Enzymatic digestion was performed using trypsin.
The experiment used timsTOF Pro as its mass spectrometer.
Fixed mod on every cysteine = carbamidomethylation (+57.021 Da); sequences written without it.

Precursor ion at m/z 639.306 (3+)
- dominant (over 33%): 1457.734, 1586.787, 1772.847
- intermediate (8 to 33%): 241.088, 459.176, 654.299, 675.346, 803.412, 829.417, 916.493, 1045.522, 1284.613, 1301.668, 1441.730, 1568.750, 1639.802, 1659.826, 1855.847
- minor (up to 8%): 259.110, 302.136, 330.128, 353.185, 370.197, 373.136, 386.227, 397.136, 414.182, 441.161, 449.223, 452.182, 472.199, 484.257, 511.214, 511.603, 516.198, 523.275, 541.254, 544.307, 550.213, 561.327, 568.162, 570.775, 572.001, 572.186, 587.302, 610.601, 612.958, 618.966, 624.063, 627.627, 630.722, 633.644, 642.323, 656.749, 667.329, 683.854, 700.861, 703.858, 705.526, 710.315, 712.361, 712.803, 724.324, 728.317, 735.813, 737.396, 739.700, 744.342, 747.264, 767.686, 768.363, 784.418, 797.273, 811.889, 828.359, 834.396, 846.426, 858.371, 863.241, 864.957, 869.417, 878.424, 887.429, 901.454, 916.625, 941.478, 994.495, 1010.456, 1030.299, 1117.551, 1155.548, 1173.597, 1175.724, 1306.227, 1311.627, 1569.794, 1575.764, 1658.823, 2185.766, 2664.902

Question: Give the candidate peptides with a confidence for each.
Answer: [Acetyl]-TDAEGVQQELQDYLHK - 99%

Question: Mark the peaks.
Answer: 302.136 -> a3+; 330.128 -> b3+; 373.136 -> DAEG internal; 441.161 -> b4-H2O+; 459.176 -> b4+; 516.198 -> b5+; 523.275 -> y8++; 587.302 -> y9++; 642.323 -> y10-H2O++; 675.346 -> y5+; 700.861 -> y11++; 803.412 -> y6+; 829.417 -> y14++; 878.424 -> y15-NH3++; 916.493 -> y7+; 1045.522 -> y8+; 1173.597 -> y9+; 1284.613 -> y10-NH3+; 1301.668 -> y10+; 1457.734 -> y12+; 1568.750 -> y13-H2O+; 1586.787 -> y13+; 1639.802 -> y14-H2O+; 1772.847 -> y15+

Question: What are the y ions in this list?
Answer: y5, y6, y7, y8, y9, y10, y11, y12, y13, y14 and y15.

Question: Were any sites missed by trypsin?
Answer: Zero missed sites.

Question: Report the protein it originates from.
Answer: cAMP-dependent protein kinase regulatory subunit (AM587_10007020, W2MD97), residues 2 to 17.